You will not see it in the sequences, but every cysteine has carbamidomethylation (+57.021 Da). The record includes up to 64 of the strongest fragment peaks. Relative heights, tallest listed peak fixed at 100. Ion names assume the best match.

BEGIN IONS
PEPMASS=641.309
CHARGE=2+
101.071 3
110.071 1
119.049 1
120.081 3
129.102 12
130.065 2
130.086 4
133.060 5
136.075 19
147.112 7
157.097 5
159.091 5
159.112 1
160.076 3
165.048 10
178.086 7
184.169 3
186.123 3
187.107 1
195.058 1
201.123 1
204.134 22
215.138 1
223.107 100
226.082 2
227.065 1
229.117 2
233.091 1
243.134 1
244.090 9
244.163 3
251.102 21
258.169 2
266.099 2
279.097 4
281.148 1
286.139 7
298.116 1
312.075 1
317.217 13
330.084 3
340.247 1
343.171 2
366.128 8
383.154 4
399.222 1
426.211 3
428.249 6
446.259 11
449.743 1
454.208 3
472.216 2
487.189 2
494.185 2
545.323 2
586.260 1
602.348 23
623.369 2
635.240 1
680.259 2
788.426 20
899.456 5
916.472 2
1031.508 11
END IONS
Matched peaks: 101.071: immonium Q, 129.102: y1-H2O, 130.086: y1-NH3, 136.075: immonium Y, 147.112: y1, 157.097: int GV, 159.091: immonium W, 186.123: y2-H2O, 187.107: y2-NH3, 201.123: int VE-CO, 204.134: y2, 215.138: int EL-CO, 223.107: a2, 229.117: int VE, 233.091: b2-H2O, 243.134: int EL, 244.090: int DQ, 251.102: b2, 279.097: int YD, 286.139: int GVE, 317.217: y3, 366.128: b3, 399.222: int GVEL, 428.249: y4-H2O, 446.259: y4, 449.743: y8-H2O²⁺, 472.216: int WGVE, 487.189: int DQWG, 494.185: b4, 545.323: y5, 602.348: y6, 680.259: b5, 788.426: y7, 899.456: y8-NH3, 1031.508: y9
Call: SYDQWGVELGK, 0.99
Modifications: none | Formula: C58H84N14O19 | Calculated mass: 1280.6037 Da | Explained intensity: 82% | Bond coverage: 9 of 10 | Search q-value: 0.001 | Cleavage: one end was not made by the enzyme | Order not shown by the fragments: S1-Y2

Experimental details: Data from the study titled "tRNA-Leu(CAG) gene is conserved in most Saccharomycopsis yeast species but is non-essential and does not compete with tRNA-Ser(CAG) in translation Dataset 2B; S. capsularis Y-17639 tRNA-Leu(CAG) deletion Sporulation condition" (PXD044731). The sample was sourced from Saccharomycopsis capsularis. Sample conditions: strain: NRRL Y-17639; genotype: tRNA-Leu(CAG) deletion; material: cells; treatment: sporulation condition; medium: YM agar; time: 24 days at 25 °C. Enzyme used for proteolysis: trypsin. Instrument for these spectra: Q Exactive. Multiply charged fragments may be listed at their singly charged m/z, since the data were charge-deconvoluted.